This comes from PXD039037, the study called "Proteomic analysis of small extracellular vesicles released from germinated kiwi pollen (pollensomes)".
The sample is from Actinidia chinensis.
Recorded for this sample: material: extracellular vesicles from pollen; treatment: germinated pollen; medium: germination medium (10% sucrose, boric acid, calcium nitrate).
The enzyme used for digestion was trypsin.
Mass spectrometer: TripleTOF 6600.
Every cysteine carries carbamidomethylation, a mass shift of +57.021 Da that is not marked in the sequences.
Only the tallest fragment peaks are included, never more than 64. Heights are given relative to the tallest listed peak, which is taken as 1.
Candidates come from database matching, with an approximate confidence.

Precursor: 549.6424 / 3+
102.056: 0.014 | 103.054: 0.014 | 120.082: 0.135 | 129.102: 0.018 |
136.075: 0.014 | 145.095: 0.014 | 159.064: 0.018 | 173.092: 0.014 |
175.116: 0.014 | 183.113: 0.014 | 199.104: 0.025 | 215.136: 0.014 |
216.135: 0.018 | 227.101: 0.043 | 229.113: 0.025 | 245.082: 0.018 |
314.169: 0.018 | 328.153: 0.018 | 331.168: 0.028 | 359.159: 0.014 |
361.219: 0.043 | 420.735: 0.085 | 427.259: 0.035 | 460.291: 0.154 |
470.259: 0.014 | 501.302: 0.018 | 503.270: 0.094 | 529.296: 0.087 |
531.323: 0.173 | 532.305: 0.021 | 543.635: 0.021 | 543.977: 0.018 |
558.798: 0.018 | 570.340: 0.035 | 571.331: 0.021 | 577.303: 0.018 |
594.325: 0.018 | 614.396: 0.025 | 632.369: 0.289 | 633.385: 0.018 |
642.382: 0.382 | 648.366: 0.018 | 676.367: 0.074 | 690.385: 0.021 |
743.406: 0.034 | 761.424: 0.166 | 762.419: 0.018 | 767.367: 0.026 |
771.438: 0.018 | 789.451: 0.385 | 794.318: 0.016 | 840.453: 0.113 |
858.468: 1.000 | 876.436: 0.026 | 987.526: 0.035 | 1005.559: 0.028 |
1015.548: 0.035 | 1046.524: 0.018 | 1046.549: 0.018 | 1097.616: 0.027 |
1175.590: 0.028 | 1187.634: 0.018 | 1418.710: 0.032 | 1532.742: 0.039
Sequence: SKDVVIFPETAVSVR
Probability: 99%
Mods: none
Molecular formula: C74H123N19O23
Theoretical neutral mass: 1645.9039 Da
Precursor mass error: +0.9 ppm
Taxon: Actinidia chinensis
Stretches of unproven order: S1-K2, D3-V5, S13-V14
Peak assignments: [(102.056, "Imm-E"), (120.082, "Imm-F"), (173.092, "TA internal"), (175.116, "y(1)"), (216.135, "b(2)"), (227.101, "PE internal"), (314.169, "DVV internal"), (328.153, "PET internal"), (361.219, "y(3)"), (420.735, "y(8)-H2O^2"), (460.291, "y(4)"), (501.302, "a(5)"), (503.270, "y(9)^2"), (529.296, "b(5)"), (531.323, "y(5)"), (543.635, "parent-H2O^3"), (558.798, "b(10)^2"), (594.325, "b(11)^2"), (632.369, "y(6)"), (642.382, "b(6)"), (743.406, "y(7)-H2O"), (761.424, "y(7)"), (771.438, "b(7)-H2O"), (789.451, "b(7)"), (840.453, "y(8)-H2O"), (858.468, "y(8)"), (987.526, "y(9)-H2O"), (1015.548, "b(9)"), (1187.634, "b(11)")]